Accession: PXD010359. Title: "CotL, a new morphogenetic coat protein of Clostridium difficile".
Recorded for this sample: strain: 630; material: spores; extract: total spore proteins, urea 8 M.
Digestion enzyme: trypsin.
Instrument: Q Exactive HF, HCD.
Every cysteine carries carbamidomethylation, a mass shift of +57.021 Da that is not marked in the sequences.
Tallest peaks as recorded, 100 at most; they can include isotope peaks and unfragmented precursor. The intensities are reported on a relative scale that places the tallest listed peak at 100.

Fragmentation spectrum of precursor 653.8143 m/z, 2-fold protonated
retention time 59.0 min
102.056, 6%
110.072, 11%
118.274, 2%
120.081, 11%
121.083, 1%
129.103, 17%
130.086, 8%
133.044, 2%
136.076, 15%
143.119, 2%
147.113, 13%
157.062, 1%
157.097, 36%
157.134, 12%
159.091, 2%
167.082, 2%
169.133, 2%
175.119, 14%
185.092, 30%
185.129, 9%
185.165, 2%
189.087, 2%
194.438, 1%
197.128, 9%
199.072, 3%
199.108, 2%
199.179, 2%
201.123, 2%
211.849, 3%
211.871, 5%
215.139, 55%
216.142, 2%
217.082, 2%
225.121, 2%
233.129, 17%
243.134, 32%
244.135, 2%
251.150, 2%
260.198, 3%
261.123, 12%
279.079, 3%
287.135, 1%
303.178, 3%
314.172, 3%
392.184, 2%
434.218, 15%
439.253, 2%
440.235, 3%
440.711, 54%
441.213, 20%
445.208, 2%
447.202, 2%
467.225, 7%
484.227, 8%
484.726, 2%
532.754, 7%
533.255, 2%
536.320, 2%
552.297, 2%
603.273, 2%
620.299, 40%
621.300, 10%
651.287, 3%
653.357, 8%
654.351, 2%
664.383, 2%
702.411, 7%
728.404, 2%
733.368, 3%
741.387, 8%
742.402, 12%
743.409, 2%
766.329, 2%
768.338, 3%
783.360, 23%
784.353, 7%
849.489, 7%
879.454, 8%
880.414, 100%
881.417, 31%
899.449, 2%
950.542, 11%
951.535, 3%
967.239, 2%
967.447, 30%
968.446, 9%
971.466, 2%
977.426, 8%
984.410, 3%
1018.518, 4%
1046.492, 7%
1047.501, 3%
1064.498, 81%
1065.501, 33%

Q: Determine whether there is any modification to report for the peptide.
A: No reportable modification.

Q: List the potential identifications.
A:
1) IEPSPYWMQR (99%)

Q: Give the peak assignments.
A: 102.056 (immonium E) | 136.076 (immonium Y) | 157.097 (internal PS-CO) | 159.091 (immonium W) | 167.082 (internal PS-H2O) | 175.119 (y1) | 185.092 (internal PS) | 215.139 (a2) | 216.142 (a2 isotope) | 225.121 (b2-H2O) | 233.129 (internal PY-CO) | 243.134 (b2) | 244.135 (b2 isotope) | 261.123 (internal PY) | 303.178 (y2) | 392.184 (y5²⁺) | 434.218 (y3) | 440.711 (y6²⁺) | 441.213 (y6²⁺ isotope) | 445.208 (internal PSPY) | 447.202 (internal PYW) | 484.227 (y7²⁺) | 484.726 (y7²⁺ isotope) | 532.754 (y8²⁺) | 533.255 (y8²⁺ isotope) | 603.273 (y4-NH3) | 620.299 (y4) | 621.300 (y4 isotope) | 766.329 (y5-NH3) | 783.360 (y5) | 880.414 (y6) | 881.417 (y6 isotope) | 967.447 (y7) | 968.446 (y7 isotope) | 1046.492 (y8-H2O) | 1047.501 (y8-H2O isotope) | 1064.498 (y8) | 1065.501 (y8 isotope)

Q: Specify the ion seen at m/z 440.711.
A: m/z 440.711 is y6²⁺: the last 6 residues (PYWMQR), charge 2+.

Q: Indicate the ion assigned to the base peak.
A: The peak at m/z 880.414 belongs to y6, i.e. the last 6 residues (PYWMQR), charge 1+.

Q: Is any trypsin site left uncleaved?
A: Count: 0.

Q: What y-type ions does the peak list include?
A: y1, y2, y3, y4, y5, y6, y7 and y8.